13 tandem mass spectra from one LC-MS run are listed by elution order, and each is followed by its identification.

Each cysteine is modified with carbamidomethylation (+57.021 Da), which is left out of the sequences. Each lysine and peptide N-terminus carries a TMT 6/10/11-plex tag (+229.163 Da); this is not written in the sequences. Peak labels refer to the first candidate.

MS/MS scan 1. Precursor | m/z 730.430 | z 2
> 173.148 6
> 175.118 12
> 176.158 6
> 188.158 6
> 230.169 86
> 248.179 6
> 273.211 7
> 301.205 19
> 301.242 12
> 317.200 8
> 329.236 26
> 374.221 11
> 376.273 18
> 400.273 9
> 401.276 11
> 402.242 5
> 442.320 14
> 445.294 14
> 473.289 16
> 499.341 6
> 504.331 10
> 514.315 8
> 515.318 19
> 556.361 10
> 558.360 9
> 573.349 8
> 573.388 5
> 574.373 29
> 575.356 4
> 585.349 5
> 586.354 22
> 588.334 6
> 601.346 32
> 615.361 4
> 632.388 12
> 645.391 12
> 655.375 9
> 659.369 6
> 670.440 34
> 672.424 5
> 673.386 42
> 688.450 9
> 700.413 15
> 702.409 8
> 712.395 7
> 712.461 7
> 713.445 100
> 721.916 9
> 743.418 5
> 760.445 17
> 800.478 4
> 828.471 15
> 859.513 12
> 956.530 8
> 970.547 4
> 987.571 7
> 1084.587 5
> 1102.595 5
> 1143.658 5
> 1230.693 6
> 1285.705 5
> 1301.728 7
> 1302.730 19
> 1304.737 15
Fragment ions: whole tag 230.169 | b1 317.200 | b2 374.221 | y1 376.273 | a3 445.294 | b3 473.289 | y2 504.331 | a4 573.349 | b4 601.346 | y3-NH3 615.361 | y3 632.388 | a5 672.424 | b5 700.413 | precursor-NH3^2 721.916 | y4-NH3 743.418 | y4 760.445 | a6 800.478 | b6 828.471 | y5 859.513 | b7 956.530 | y6-NH3 970.547 | y6 987.571 | b8 1084.587 | y8 1143.658
Leading candidate: SGVQVQQQK
Assignment confidence: 0.99
Bond coverage: 8 of 8
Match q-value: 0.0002
Residues whose order the peaks leave open: none

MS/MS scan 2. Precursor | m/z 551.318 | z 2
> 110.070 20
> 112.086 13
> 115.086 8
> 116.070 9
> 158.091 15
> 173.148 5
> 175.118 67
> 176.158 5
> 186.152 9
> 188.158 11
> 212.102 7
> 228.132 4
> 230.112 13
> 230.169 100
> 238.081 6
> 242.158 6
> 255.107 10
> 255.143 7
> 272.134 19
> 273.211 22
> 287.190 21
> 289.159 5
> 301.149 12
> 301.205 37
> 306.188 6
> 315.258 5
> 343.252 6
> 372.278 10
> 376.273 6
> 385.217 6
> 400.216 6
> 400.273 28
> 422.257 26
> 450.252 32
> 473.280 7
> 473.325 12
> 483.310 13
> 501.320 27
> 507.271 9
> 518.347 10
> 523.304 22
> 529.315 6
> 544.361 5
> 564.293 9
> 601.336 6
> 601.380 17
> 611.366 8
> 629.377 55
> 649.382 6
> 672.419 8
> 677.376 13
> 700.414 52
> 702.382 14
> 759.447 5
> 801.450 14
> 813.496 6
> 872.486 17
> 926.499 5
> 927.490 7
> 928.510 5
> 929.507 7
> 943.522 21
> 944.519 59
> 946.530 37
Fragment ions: imm(H) 110.070 | imm(R-NH3) 112.086 | y1-NH3 158.091 | y1 175.118 | whole tag 230.169 | b2 507.271 | b3 564.293 | a4 649.382 | b4 677.376
Leading candidate: YNGLIHR
Assignment confidence: 0.85
Bond coverage: 4 of 6
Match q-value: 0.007
Residues whose order the peaks leave open: Y1-N2, I5-H6

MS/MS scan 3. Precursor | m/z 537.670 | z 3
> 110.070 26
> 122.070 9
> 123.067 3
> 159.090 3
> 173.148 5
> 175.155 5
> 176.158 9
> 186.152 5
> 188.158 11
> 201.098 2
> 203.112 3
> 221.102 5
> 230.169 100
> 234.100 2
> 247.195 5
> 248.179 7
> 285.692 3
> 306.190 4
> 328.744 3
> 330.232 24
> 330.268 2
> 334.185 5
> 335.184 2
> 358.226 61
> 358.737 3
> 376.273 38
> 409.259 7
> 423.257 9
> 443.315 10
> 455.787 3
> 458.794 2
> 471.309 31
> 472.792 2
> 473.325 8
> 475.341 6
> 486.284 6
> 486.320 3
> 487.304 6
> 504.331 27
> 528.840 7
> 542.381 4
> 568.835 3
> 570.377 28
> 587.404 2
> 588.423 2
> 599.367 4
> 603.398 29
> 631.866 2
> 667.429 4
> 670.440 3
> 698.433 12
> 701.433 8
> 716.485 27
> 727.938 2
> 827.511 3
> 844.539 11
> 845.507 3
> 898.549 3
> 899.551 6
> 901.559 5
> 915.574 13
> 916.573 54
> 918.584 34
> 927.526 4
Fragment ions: whole tag 230.169 | y3^2 285.692 | b2^2 358.737 | y1 376.273 | b3^2 423.257 | b4^2 472.792 | y2 473.325 | y3 570.377 | y4 667.429 | b3 845.507
Leading candidate: KEEVPPPK
Assignment confidence: 0.99
Bond coverage: 6 of 7
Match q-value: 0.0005
Residues whose order the peaks leave open: K1-E2

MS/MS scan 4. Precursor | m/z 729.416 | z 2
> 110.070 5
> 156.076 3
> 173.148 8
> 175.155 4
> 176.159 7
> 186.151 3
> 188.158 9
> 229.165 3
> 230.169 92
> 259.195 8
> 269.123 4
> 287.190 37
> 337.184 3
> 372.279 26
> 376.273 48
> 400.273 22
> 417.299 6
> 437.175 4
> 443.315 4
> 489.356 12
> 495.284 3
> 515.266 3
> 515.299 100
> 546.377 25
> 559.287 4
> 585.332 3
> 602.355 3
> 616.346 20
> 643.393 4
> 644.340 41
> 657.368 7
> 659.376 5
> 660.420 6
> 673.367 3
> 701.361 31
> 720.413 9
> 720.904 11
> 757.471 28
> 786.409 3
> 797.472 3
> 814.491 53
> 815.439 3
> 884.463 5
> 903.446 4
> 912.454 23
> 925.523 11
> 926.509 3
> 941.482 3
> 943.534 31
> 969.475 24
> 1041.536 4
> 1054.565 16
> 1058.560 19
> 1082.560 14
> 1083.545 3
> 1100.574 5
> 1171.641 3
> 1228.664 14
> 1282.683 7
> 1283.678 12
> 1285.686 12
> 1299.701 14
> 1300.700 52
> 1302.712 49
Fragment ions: whole tag 230.169 | a1 259.195 | GPN internal 269.123 | b1 287.190 | a2 372.279 | y1 376.273 | b2 400.273 | y2 489.356 | b3 515.299 | y3 546.377 | a4 616.346 | y4-NH3 643.393 | b4 644.340 | y4 660.420 | a5 673.367 | b5 701.361 | precursor-H2O^2 720.413 | precursor-NH3^2 720.904 | y5 757.471 | y6-NH3 797.472 | y6 814.491 | a7 884.463 | b7 912.454 | y7-H2O 925.523 | y7-NH3 926.509 | a8 941.482 | y7 943.534 | b8 969.475 | y8-NH3 1041.536 | a9 1054.565 | y8 1058.560 | b9 1082.560 | y9 1171.641
Leading candidate: GIDEGPNGLK
Assignment confidence: 0.99
Bond coverage: 9 of 9
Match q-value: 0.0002
Residues whose order the peaks leave open: none

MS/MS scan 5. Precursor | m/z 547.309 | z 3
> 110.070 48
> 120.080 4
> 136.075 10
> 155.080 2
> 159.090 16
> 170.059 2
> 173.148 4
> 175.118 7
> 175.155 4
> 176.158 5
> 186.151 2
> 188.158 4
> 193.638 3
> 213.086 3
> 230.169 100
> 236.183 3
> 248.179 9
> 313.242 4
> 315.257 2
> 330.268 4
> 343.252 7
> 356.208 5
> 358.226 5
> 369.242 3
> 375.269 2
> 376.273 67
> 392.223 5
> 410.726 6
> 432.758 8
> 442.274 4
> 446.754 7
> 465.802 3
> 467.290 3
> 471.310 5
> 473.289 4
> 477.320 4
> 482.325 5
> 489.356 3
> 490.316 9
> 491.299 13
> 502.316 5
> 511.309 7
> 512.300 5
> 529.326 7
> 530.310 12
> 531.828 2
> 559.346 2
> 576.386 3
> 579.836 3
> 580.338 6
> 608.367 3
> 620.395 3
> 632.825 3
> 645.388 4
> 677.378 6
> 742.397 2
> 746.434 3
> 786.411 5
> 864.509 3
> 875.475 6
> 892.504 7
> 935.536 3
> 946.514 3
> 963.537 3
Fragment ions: imm(Y) 136.075 | imm(W) 159.090 | b1^2 193.638 | whole tag 230.169 | y1 376.273 | b5^2 446.754 | y2-H2O 473.289 | b2-NH3 482.325 | y2 491.299 | b8^2 632.825 | b3-NH3 645.388 | y3 677.378 | b4-NH3 746.434 | a5 864.509 | b5-NH3 875.475 | b5 892.504 | b6-NH3 946.514 | b6 963.537
Leading candidate: RLYTEAWDK
Assignment confidence: 0.98
Bond coverage: 5 of 8
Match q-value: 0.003
Residues whose order the peaks leave open: L2-E5

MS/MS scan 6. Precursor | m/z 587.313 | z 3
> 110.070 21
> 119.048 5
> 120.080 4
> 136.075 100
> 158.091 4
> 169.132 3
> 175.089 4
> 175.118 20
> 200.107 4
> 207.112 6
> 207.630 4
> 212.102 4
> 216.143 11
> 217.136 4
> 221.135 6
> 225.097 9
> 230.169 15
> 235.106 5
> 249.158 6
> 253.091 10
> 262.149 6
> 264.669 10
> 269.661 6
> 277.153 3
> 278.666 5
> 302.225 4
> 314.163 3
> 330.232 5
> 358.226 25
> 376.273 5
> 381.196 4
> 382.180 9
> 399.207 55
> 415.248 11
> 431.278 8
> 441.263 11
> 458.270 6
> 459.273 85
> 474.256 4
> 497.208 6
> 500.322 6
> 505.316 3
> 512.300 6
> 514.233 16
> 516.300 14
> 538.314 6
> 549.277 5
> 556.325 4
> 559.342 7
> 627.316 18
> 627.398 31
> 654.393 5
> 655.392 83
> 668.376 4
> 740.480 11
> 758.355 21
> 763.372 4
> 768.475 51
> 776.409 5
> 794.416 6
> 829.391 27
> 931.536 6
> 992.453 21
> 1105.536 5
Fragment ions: imm(H) 110.070 | imm(Y) 136.075 | y1-NH3 158.091 | y1 175.118 | y3^2 200.107 | YA-CO internal 207.112 | HS internal 225.097 | whole tag 230.169 | YA internal 235.106 | LY-CO internal 249.158 | DH internal 253.091 | y2 262.149 | LY internal 277.153 | y5^2 314.163 | a1 330.232 | b1 358.226 | y3-H2O 381.196 | y3-NH3 382.180 | y3 399.207 | a2 431.278 | b2-H2O 441.263 | b2 459.273 | y4-NH3 497.208 | y4 514.233 | b3-H2O 538.314 | b3 556.325 | y5 627.316 | a4 627.398 | b4 655.392 | a5 740.480 | y6 758.355 | b5 768.475 | y7 829.391 | b6 931.536 | y8 992.453 | y9 1105.536
Leading candidate: QTPVLYAMLDHSR
Assignment confidence: 0.99
Bond coverage: 12 of 12
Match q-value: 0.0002
Residues whose order the peaks leave open: none

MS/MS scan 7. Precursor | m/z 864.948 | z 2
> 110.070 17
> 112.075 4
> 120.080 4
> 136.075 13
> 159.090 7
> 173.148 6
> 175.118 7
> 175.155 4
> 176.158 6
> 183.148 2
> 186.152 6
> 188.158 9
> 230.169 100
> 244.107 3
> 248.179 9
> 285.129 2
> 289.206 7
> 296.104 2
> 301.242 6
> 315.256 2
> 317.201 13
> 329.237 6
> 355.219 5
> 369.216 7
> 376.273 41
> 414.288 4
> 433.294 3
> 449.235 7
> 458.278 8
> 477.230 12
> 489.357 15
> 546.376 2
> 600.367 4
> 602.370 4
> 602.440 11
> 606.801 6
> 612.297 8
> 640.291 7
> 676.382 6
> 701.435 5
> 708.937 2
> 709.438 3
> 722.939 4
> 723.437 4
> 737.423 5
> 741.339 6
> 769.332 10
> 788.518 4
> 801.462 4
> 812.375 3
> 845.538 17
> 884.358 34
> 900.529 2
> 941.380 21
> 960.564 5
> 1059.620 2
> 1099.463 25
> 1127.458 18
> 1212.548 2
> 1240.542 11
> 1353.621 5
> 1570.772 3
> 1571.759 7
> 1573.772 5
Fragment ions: imm(Y) 136.075 | imm(W) 159.090 | whole tag 230.169 | GW internal 244.107 | a1 289.206 | b1 317.201 | y1 376.273 | a2 449.235 | b2 477.230 | y2 489.357 | y3 602.440 | a3 612.297 | b3 640.291 | a4 741.339 | b4 769.332 | y4 788.518 | y5 845.538 | b5 884.358 | b6 941.380 | y6 960.564 | a7 1099.463 | b7 1127.458 | a8 1212.548 | b8 1240.542 | b9 1353.621
Leading candidate: SCYEDGWLIK
Assignment confidence: 0.99
Bond coverage: 9 of 9
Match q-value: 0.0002
Residues whose order the peaks leave open: none

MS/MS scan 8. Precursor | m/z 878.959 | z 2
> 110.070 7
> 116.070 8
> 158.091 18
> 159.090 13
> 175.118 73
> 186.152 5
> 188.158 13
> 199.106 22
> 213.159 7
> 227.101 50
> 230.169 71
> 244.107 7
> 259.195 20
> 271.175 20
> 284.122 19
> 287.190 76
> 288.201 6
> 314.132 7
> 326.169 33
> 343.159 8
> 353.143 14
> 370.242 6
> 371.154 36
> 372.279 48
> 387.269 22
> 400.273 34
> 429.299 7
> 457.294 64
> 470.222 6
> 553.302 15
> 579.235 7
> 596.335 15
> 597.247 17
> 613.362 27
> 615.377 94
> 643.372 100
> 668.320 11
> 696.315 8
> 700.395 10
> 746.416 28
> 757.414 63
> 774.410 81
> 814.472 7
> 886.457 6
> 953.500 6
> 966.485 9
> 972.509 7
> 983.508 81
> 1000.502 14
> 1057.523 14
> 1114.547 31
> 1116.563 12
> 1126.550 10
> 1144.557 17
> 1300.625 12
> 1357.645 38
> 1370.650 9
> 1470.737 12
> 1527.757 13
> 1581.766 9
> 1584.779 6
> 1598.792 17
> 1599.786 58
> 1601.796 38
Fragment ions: y1-NH3 158.091 | imm(W) 159.090 | y1 175.118 | PE-CO internal 199.106 | VL internal 213.159 | PE internal 227.101 | whole tag 230.169 | GW internal 244.107 | a1 259.195 | y2-NH3 271.175 | PEG internal 284.122 | b1 287.190 | y2 288.201 | SPE internal 314.132 | PEV internal 326.169 | y3-NH3 370.242 | PEGS internal 371.154 | a2 372.279 | y3 387.269 | b2 400.273 | a3 429.299 | b3 457.294 | y5-NH3 596.335 | PEGSPE internal 597.247 | y5 613.362 | a4 615.377 | b4 643.372 | y6 700.395 | a5 746.416 | y7 757.414 | b5 774.410 | y8 886.457 | y9-NH3 966.485 | a7 972.509 | y9 983.508 | b7 1000.502 | b8 1057.523 | y10 1114.547 | a9 1116.563 | b9-H2O 1126.550 | b9 1144.557 | y11 1300.625 | y12 1357.645 | b11 1370.650 | y13 1470.737
Leading candidate: GIGWMPEGSPEVLR
Assignment confidence: 0.99
Bond coverage: 12 of 13
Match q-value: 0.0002
Residues whose order the peaks leave open: P10-E11

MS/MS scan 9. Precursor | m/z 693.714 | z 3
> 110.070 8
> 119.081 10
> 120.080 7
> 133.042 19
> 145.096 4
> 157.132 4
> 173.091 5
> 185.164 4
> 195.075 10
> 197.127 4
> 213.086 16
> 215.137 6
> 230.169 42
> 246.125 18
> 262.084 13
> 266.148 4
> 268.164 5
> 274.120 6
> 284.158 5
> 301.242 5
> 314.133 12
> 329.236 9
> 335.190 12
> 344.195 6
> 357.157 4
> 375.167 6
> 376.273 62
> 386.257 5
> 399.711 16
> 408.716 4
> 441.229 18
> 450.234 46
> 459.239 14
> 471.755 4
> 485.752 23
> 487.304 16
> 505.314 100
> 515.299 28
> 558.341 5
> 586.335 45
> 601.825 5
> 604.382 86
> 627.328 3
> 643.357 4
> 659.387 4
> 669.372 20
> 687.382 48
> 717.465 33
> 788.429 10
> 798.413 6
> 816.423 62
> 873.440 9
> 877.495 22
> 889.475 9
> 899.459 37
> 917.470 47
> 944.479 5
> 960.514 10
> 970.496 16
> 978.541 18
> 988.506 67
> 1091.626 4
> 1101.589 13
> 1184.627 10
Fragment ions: imm(C(cam)) 133.042 | AT-CO internal 145.096 | AT internal 173.091 | LT-H2O internal 197.127 | LT internal 215.137 | whole tag 230.169 | CL-CO internal 246.125 | TC internal 262.084 | CL internal 274.120 | a1 301.242 | b1 329.236 | LTC-H2O internal 357.157 | LTC internal 375.167 | y1 376.273 | b2 386.257 | a3 487.304 | y2 505.314 | b3 515.299 | a4 558.341 | b4 586.335 | y3 604.382 | a5 659.387 | b5-H2O 669.372 | b5 687.382 | y4 717.465 | a6 788.429 | b6-H2O 798.413 | b6 816.423 | y5 877.495 | a7 889.475 | b7-H2O 899.459 | b7 917.470 | a8 960.514 | b8-H2O 970.496 | y6 978.541 | b8 988.506 | y7 1091.626 | b9 1101.589 | b10-H2O 1184.627
Leading candidate: VGEATETALTCLVEK
Assignment confidence: 0.99
Bond coverage: 14 of 14
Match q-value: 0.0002
Residues whose order the peaks leave open: none

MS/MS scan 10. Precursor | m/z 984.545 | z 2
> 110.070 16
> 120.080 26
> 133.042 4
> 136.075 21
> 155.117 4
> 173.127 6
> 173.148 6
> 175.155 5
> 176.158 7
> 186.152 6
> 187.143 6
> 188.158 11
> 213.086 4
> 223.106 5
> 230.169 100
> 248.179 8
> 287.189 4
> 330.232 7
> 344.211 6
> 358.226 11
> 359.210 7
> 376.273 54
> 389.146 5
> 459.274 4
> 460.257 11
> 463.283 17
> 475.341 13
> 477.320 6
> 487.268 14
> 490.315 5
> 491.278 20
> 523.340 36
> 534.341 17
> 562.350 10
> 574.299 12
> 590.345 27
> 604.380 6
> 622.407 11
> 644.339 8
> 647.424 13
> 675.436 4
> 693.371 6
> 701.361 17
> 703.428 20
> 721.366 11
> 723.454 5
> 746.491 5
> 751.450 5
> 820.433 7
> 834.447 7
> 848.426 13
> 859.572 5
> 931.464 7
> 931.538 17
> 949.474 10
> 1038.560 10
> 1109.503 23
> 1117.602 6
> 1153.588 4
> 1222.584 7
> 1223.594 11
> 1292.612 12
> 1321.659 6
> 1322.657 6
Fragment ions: imm(F) 120.080 | imm(C(cam)) 133.042 | whole tag 230.169 | a1 330.232 | b1 358.226 | y1 376.273 | LCD internal 389.146 | a2 459.274 | y2 477.320 | b2 487.268 | y3 534.341 | b3 574.299 | y4 647.424 | a4 693.371 | b4 721.366 | y5 746.491 | b5 834.447 | y6 859.572 | b7 1109.503 | y8-NH3 1117.602 | b8 1222.584 | b9 1321.659 | b9+i 1322.657
Leading candidate: QESFLCDLVIGTK
Assignment confidence: 0.99
Bond coverage: 11 of 12
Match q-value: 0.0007
Residues whose order the peaks leave open: C6-D7

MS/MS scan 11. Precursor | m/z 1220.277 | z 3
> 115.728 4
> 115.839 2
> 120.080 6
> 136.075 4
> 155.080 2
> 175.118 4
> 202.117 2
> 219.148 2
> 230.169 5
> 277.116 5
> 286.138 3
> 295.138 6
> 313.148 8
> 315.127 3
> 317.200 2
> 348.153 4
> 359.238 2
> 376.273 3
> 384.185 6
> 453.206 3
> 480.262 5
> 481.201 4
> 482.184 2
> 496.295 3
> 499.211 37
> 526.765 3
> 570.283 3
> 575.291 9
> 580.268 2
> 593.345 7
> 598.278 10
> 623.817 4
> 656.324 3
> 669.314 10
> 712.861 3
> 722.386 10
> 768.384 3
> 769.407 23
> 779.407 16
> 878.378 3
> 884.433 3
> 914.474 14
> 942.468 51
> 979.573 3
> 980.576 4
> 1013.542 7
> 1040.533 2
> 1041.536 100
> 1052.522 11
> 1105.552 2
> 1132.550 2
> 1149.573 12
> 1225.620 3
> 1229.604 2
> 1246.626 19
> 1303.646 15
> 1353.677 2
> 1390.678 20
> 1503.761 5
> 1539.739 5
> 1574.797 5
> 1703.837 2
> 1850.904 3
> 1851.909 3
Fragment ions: imm(F) 120.080 | imm(Y) 136.075 | GP internal 155.080 | y1 175.118 | whole tag 230.169 | FE internal 277.116 | ADV internal 286.138 | PSQ-H2O internal 295.138 | PSQ internal 313.148 | QAD internal 315.127 | b1 317.200 | FEA internal 348.153 | y3 359.238 | PSQA internal 384.185 | b2 480.262 | y4 496.295 | PSQAD internal 499.211 | y9^2 526.765 | y10^2 575.291 | b3 593.345 | PSQADV internal 598.278 | y11^2 623.817 | y5 656.324 | b4 722.386 | y6 769.407 | b5 779.407 | y7 884.433 | a6 914.474 | b6 942.468 | a7 1013.542 | b7 1041.536 | y9 1052.522 | y10-NH3 1132.550 | y10 1149.573 | b9 1225.620 | y11-NH3 1229.604 | y11 1246.626 | y12 1303.646 | b10 1353.677 | y13 1390.678 | y14 1503.761 | b12 1539.739 | y15 1574.797 | y16 1703.837 | y17 1850.904 | y17+i 1851.909
Leading candidate: SYIEGYVPSQADVAVFEAISGPPPADLCHALR
Assignment confidence: 0.99
Bond coverage: 25 of 31
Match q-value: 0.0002
Residues whose order the peaks leave open: P8-S9, A11-D12, V13-V15, P24-A25, A30-L31

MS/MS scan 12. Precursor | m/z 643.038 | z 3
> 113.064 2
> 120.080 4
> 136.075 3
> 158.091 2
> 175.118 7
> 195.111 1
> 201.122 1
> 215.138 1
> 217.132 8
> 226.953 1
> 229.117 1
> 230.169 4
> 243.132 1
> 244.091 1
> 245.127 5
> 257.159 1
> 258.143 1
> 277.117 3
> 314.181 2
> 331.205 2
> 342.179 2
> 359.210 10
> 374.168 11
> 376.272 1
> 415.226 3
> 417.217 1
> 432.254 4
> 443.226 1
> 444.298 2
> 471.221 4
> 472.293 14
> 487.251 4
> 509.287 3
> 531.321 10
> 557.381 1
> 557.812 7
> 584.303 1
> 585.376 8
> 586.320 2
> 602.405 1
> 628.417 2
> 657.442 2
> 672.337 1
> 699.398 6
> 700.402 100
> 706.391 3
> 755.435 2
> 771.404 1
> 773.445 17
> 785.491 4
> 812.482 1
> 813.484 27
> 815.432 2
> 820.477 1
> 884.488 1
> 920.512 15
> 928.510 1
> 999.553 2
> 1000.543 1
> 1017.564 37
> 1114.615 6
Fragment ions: imm(F) 120.080 | y1-NH3 158.091 | y1 175.118 | PP internal 195.111 | VT internal 201.122 | EI-CO internal 215.138 | PF-CO internal 217.132 | ID internal 229.117 | whole tag 230.169 | EI internal 243.132 | PF internal 245.127 | y2-NH3 257.159 | VTG internal 258.143 | FE internal 277.117 | y3-NH3 314.181 | y3 331.205 | PPF internal 342.179 | b1 359.210 | PFE internal 374.168 | y4-NH3 415.226 | y4 432.254 | a2 444.298 | PPFE internal 471.221 | b2 472.293 | PFEI internal 487.251 | y9^2 509.287 | y5 531.321 | a3 557.381 | y10^2 557.812 | PPFEI internal 584.303 | b3 585.376 | PFEIV internal 586.320 | b4 700.402 | y7-H2O 755.435 | y7 773.445 | a5 785.491 | b5 813.484 | y8 920.512 | y9-H2O 999.553 | y9-NH3 1000.543 | y9 1017.564 | y10 1114.615
Leading candidate: ELIDLPPFEIVTGVR
Assignment confidence: 0.99
Bond coverage: 12 of 14
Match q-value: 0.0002
Residues whose order the peaks leave open: E9-I10, G13-V14

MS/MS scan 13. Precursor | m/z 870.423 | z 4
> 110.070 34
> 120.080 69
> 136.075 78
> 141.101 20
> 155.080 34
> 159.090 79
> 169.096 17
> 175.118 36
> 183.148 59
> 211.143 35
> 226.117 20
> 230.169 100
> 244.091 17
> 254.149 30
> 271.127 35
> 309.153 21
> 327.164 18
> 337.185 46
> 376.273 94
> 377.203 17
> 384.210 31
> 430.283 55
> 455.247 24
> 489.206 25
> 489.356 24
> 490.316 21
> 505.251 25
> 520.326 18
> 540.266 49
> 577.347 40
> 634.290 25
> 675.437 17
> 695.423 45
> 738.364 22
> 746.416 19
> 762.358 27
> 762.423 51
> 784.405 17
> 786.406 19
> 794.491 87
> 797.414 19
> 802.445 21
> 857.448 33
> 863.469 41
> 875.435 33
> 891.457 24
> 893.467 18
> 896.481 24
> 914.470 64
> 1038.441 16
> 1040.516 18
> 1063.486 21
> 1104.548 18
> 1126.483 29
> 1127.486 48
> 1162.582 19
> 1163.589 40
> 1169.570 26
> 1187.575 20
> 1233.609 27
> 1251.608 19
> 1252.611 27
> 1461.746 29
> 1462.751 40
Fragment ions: imm(F) 120.080 | imm(Y) 136.075 | y1 175.118 | PAG internal 226.117 | whole tag 230.169 | PAGT internal 327.164 | b1 377.203 | y4 505.251 | b2 540.266 | y5 634.290 | b4 738.364 | y6 762.358 | y7 875.435 | b8 1126.483
Leading candidate: M(ox)YPTDDSAPLPAGTLDQPLFEVIQEAMQR
Assignment confidence: 0.90
Bond coverage: 9 of 28
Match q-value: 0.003
Residues whose order the peaks leave open: P3-T4, D5-A8, P9-V22, A26-Q28

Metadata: Protein digestion was performed with trypsin. Precursors were fragmented using HCD.